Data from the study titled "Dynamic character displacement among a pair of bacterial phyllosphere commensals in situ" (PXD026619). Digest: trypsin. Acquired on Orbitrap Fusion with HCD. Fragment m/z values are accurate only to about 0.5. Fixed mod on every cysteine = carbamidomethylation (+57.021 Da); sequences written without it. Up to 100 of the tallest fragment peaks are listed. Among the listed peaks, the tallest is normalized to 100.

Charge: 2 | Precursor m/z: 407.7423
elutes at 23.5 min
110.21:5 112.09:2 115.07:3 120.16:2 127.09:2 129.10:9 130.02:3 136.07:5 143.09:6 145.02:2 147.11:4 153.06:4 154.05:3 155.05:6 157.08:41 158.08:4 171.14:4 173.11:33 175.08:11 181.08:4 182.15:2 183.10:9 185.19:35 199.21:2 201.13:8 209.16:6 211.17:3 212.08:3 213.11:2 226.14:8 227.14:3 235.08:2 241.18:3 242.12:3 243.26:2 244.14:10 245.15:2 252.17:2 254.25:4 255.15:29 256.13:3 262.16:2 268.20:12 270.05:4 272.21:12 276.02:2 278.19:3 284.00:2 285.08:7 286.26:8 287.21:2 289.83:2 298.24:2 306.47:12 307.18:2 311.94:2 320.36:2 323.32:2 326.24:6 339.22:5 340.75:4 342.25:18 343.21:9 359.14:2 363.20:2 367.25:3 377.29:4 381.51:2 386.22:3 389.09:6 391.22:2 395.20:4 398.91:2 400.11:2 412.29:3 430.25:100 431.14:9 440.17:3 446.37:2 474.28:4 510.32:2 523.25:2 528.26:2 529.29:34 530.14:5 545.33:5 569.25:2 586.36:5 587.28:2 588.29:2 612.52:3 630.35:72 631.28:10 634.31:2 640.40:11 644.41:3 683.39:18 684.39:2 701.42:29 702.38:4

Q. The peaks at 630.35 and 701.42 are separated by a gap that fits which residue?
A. The gap amounts to 71.07; the matching residue is alanine (A) at residue mass 71.04.

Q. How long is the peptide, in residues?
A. The peptide is 8 residues long.

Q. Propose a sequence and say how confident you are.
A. IATVSAPR - 99%

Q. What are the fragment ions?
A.
157.08	a2
175.08	y1
185.19	b2
255.15	y2-NH3
268.20	b3-H2O
272.21	y2
286.26	b3
326.24	y3-NH3
342.25	y7-H2O 2+
343.21	y3
367.25	b4-H2O
412.29	y4-H2O
430.25	y4
431.14	y4 isotope
529.29	y5
530.14	y5 isotope
630.35	y6
631.28	y6 isotope
640.40	b7
683.39	y7-H2O
701.42	y7
702.38	y7 isotope

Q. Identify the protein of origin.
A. Indole-3-glycerol phosphate synthase (trpC, A0A7Y7QS37, Sphingomonas sanguinis), residues 31 to 38.

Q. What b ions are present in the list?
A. b2, b3 and b7.